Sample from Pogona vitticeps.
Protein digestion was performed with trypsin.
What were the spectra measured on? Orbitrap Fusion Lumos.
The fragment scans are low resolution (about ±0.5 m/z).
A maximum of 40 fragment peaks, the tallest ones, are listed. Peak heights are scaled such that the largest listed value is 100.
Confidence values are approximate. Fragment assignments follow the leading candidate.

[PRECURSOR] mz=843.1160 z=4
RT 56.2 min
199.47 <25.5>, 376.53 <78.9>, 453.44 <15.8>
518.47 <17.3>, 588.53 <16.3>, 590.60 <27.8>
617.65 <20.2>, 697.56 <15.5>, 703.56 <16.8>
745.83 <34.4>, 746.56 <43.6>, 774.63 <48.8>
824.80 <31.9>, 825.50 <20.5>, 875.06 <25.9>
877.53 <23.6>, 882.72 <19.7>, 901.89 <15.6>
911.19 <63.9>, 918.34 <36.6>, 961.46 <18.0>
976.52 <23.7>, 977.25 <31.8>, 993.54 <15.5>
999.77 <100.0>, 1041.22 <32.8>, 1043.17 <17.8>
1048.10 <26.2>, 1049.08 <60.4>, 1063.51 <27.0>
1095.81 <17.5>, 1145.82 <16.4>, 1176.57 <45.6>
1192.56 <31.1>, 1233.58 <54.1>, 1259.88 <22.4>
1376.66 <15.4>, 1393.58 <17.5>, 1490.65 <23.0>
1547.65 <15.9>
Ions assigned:
453.44 y3
590.60 y4
703.56 y5
1176.57 y9
1233.58 y10
617.65 y10++
1393.58 y11
697.56 y11++
1490.65 y12
745.83 y12++
1547.65 y13
774.63 y13++
824.80 y14++
882.72 y15++
911.19 y16++
976.52 y17++
1041.22 y18++
1145.82 b21++
1376.66 y11-NH3
901.89 y16-H2O++
Call: ILPGSMKDNFWEMGDTGPC[Carbamidomethyl]GPC[Carbamidomethyl]SEIHYDR, 0.99
Modified residues: carbamidomethylation on C19 and carbamidomethylation on C22
Formula: C144H213N39O47S4
Explained intensity: 46%
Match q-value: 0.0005
Protein match: Alanine--tRNA ligase (AARS1, A0A6J0V5X3)
Position in protein: 207-235